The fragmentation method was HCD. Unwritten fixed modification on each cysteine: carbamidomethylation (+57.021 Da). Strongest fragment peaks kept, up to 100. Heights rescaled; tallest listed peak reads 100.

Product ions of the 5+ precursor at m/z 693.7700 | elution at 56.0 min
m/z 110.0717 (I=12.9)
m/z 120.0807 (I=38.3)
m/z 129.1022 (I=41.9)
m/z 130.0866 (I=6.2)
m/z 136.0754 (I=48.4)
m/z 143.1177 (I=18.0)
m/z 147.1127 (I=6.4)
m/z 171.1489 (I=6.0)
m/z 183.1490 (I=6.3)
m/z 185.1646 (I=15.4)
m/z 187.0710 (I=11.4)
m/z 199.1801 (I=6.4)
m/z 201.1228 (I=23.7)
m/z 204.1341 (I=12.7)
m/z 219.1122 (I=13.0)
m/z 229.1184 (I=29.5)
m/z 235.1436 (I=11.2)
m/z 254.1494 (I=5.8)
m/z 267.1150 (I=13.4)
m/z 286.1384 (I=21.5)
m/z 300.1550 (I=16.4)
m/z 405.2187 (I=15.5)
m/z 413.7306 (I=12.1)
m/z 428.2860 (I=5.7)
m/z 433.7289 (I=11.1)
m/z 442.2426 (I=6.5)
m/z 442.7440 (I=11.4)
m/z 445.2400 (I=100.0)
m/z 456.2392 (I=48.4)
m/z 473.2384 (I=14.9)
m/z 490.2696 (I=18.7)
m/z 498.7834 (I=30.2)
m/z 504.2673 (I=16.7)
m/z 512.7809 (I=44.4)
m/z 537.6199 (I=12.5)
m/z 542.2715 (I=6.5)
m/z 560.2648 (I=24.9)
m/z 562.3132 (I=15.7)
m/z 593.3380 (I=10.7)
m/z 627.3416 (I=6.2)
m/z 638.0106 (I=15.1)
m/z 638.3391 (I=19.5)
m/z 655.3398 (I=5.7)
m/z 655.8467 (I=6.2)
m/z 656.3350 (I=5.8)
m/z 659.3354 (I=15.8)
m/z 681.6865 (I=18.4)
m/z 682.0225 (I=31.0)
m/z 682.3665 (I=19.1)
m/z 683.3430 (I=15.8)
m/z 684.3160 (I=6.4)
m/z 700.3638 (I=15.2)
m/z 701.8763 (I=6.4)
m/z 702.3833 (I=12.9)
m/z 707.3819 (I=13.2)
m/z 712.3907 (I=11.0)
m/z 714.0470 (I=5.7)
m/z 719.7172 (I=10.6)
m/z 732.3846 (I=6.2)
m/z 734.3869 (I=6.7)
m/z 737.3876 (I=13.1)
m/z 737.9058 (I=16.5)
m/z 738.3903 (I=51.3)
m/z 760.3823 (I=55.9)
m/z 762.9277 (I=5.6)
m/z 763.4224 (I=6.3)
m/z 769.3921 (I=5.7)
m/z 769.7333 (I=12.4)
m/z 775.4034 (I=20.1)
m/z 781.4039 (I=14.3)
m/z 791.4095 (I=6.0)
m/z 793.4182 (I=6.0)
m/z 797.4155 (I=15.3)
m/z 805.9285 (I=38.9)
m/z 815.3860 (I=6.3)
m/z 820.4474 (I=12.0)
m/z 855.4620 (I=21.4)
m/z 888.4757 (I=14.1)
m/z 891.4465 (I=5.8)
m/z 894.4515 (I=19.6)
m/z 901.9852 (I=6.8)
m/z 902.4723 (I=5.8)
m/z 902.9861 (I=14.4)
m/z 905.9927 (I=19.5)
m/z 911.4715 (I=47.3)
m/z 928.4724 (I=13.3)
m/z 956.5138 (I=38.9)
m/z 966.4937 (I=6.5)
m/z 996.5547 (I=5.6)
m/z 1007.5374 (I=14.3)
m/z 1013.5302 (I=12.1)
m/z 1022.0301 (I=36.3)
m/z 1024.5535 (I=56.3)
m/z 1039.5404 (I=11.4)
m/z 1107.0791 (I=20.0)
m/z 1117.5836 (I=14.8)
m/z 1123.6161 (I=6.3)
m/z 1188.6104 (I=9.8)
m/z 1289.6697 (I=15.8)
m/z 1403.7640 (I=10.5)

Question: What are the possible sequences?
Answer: KVIHDNFGIVEGLMTTVHAITATQKTVDGPSGK
Confidence in the match: 0.99

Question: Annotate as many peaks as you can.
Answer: immonium H (110.0717), immonium F (120.0807), y_1-H2O (129.1022), y_1-NH3 (130.0866), y_1 (147.1127), internal EG (187.0710), internal TV (201.1228), y_2 (204.1341), internal VE (229.1184), internal VEG (286.1384), internal EGL (300.1550), y_5 (445.2400), b_8++ (456.2392), b_9-NH3++ (504.2673), b_9++ (512.7809), y_16+++ (537.6199), y_6 (560.2648), b_10++ (562.3132), b_5 (593.3380), y_19+++ (638.0106), y_19+++ M+1 (638.3391), b_12++ (655.3398), b_12++ M+1 (655.8467), y_7 (659.3354), y_20+++ (681.6865), y_20+++ M+1 (682.0225), y_14++ (701.8763), b_6 (707.3819), y_22+++ (738.3903), y_8 (760.3823), y_23+++ (781.4039), y_16-NH3++ (797.4155), y_16++ (805.9285), y_17++ (855.4620), y_9 (888.4757), b_8-NH3 (894.4515), y_18++ (905.9927), b_8 (911.4715), y_19++ (956.5138), a_9 (996.5547), b_28+++ (1007.5374), y_20++ (1022.0301), b_9 (1024.5535), y_22++ (1107.0791), y_11 (1117.5836), b_10 (1123.6161), y_12 (1188.6104), y_13 (1289.6697)

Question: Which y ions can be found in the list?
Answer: y1, y2, y5, y6, y7, y8, y9, y11, y12, y13, y14, y16, y17, y18, y19, y20, y22 and y23.

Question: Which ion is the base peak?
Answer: The annotation at m/z 445.2400 is y_5, which stands for the last 5 residues (GPSGK), charge 1+.

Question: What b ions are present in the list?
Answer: b5, b6, b8, b9, b10, b12 and b28.